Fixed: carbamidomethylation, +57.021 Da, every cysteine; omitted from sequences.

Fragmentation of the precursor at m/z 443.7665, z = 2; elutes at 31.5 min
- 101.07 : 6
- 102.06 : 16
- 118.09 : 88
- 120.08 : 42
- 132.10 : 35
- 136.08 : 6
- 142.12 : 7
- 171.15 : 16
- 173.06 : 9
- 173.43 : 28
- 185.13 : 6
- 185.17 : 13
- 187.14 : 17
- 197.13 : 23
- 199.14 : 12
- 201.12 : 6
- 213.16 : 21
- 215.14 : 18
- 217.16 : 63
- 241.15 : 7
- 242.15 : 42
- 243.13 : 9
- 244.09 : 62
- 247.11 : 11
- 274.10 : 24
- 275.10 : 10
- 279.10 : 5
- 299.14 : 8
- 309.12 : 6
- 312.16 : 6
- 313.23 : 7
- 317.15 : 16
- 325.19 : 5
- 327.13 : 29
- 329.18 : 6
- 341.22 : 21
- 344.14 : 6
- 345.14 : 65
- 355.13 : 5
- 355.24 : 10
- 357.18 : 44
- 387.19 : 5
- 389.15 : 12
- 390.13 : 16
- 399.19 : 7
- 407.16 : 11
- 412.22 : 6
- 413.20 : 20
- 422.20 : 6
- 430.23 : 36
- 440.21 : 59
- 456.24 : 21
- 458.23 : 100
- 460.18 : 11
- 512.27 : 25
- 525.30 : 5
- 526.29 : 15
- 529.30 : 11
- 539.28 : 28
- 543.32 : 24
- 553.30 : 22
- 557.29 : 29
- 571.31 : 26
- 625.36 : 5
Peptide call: ITDGALVVV, 0.99
Modifications: none
Elemental formula: C40H71N9O13
Precursor mass error: +1.5 ppm
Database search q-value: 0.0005
Order taken from the database: I1-T2, D3-G4
Annotation:
m/z 118.09: y1
m/z 187.14: a2
m/z 197.13: b2-H2O
m/z 199.14: y2-H2O
m/z 215.14: b2
m/z 217.16: y2
m/z 242.15: internal GAL
m/z 244.09: internal DGA
m/z 274.10: internal TDG
m/z 312.16: b3-H2O
m/z 341.22: internal GALV
m/z 345.14: internal TDGA
m/z 357.18: internal DGAL
m/z 387.19: b4
m/z 430.23: a5
m/z 440.21: b5-H2O
m/z 458.23: b5
m/z 543.32: a6
m/z 553.30: b6-H2O
m/z 571.31: b6

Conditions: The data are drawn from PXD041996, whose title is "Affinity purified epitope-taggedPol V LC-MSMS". Sample organism: Arabidopsis thaliana. Experimental condition: strain: T87 cell line; material: cultured cells; genotype: stably expressing 3xFLAG-10xHis-NRPE1 and GFP; extract: anti-FLAG affinity purified Pol V complex; medium: JPL3 medium. Enzyme: trypsin. The peptide ions were fragmented by HCD; the mass spectrometer was Q Exactive.